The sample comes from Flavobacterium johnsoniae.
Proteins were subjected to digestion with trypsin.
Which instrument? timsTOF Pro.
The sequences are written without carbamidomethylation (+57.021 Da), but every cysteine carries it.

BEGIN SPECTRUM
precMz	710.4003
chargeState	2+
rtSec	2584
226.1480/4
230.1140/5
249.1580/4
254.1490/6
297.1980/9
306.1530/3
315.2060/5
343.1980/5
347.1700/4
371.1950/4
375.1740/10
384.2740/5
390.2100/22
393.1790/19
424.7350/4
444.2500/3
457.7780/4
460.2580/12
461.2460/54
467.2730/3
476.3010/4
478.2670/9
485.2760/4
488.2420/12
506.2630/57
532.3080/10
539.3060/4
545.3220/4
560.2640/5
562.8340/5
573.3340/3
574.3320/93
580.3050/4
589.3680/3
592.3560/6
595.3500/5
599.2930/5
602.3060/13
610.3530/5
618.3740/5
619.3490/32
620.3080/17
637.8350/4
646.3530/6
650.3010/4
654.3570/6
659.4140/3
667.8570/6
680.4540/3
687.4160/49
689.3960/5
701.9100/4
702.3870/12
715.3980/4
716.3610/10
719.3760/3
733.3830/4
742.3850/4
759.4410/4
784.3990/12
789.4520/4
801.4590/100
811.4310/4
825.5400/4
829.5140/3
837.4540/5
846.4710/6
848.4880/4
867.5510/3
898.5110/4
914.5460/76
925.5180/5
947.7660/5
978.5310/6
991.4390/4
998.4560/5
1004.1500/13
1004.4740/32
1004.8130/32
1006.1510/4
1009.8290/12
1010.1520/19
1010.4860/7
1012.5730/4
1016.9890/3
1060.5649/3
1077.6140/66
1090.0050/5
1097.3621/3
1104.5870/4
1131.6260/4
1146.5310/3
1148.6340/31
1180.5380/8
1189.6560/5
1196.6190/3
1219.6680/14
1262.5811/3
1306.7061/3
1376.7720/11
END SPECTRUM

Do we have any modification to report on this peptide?
Negative.

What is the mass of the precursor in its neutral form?
1418.786 Da = 2 × (m/z − 1.00728).

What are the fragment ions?
390.21 is y(3); 461.25 is y(4); 574.33 is y(5); 687.42 is y(6); 801.46 is y(7); 914.55 is y(8); 457.78 is y(8)^2; 1077.61 is y(9); 539.31 is y(9)^2; 1148.63 is y(10); 1219.67 is y(11); 610.35 is y(11)^2; 1306.71 is y(12); 343.20 is b(4); 506.26 is b(5); 619.35 is b(6); 733.38 is b(7); 846.47 is b(8); 1060.56 is y(9)-NH3; 1131.63 is y(10)-NH3; 254.15 is b(3)-H2O; 488.24 is b(5)-H2O; 716.36 is b(7)-NH3; 1012.57 is b(10)-H2O; 315.21 is a(4); 478.27 is a(5); 230.11 is internal-SAA; 393.18 is internal-SAAY

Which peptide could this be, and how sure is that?
ISAAYLNLLASQR - near certain

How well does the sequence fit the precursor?
Expected m/z 710.4014; deviation -1.5 ppm.

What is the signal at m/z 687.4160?
The peak at m/z 687.4160 comes from y(6), that is, the last 6 residues (LLASQR), charge 1+.

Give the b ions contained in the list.
b4, b5, b6, b7 and b8.

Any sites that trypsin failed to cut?
It has none.